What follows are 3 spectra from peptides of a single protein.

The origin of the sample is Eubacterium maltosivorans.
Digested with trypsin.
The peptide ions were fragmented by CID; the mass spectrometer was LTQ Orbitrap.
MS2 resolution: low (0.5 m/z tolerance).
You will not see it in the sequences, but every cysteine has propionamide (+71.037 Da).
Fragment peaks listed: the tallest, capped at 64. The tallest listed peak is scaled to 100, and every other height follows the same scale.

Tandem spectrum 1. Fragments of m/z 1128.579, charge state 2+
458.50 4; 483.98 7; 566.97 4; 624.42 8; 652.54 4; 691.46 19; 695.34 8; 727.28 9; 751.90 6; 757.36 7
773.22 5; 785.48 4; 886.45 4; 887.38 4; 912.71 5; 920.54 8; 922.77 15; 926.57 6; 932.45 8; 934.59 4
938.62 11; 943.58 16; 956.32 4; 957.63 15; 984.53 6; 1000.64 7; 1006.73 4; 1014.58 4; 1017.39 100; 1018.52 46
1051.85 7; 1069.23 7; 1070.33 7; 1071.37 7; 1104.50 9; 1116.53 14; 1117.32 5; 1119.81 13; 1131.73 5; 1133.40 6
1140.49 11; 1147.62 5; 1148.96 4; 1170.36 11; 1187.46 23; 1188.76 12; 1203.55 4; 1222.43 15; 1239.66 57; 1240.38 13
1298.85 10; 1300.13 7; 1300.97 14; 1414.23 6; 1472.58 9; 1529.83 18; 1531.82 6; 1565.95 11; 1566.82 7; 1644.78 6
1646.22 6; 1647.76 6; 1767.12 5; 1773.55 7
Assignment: ALADLKDGATIAVPNDTTNEAR, probability 99%
Labelled peaks: y6 (691.46) | b7 (727.28) | y8 (920.54) | b10-H2O (938.62) | y18^2 (943.58) | b10 (956.32) | y9 (1017.39) | y9 M+1 (1018.52) | y10 (1116.53) | p-H2O^2 (1119.81) | b12 (1140.49) | y11 (1187.46) | b13 (1239.66) | y14 (1472.58) | y15 (1529.83) | b16 (1565.95) | b16 M+1 (1566.82) | y16 (1644.78)

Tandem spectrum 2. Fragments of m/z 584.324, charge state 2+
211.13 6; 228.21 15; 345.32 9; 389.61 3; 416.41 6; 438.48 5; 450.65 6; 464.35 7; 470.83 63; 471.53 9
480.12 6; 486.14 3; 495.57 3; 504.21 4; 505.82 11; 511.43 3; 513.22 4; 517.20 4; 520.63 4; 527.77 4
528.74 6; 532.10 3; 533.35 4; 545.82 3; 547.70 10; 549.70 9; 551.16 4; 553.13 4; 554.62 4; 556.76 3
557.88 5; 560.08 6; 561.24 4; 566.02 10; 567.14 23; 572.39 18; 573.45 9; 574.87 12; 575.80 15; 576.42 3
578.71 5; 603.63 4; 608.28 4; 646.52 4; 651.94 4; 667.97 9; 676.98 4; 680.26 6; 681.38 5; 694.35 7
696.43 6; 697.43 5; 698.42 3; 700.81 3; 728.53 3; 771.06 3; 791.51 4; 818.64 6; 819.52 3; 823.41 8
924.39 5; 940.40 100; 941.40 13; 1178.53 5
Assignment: LNPDAGLAATPK, probability 99%
Labelled peaks: b2-NH3 (211.13) | b2 (228.21) | y3 (345.32) | y4 (416.41) | y10^2 (470.83) | b5 (511.43) | y8 (728.53) | b9 (823.41) | y10 (940.40) | y10 M+1 (941.40)

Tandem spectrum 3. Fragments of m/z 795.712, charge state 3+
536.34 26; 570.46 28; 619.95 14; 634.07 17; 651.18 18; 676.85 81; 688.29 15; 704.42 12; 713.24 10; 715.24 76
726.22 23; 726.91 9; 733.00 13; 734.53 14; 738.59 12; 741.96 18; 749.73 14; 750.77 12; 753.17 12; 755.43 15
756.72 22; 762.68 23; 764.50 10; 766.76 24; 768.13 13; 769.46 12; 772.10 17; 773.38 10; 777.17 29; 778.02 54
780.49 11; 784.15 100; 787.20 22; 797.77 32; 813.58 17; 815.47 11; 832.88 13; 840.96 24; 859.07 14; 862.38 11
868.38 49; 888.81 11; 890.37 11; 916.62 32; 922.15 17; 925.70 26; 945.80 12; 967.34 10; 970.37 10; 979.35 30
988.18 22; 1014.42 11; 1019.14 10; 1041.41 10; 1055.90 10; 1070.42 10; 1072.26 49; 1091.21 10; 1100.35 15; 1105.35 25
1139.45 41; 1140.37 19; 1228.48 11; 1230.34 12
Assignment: ELDANYFQHKPYLDDFNQK, probability 99%
Labelled peaks: y4 (536.34) | y9^2 (570.46) | y5 (651.18) | y16^3 (676.85) | b6-H2O (688.29) | y17^3 (715.24) | b14^2 (868.38) | b15-H2O^2 (916.62) | y14^2 (922.15) | b15^2 (925.70) | y16^2 (1014.42) | b17^2 (1055.90) | y17^2 (1072.26) | y9 (1139.45) | y9 M+1 (1140.37)

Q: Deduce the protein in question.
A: Lipoprotein (CPZ25_017665, A0A4P9CBQ6).

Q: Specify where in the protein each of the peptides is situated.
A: ELDANYFQHKPYLDDFNQK (85-103), ALADLKDGATIAVPNDTTNEAR (128-149), LNPDAGLAATPK (162-173).

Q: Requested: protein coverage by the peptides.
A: 19% of the protein: 53 of 277 residues.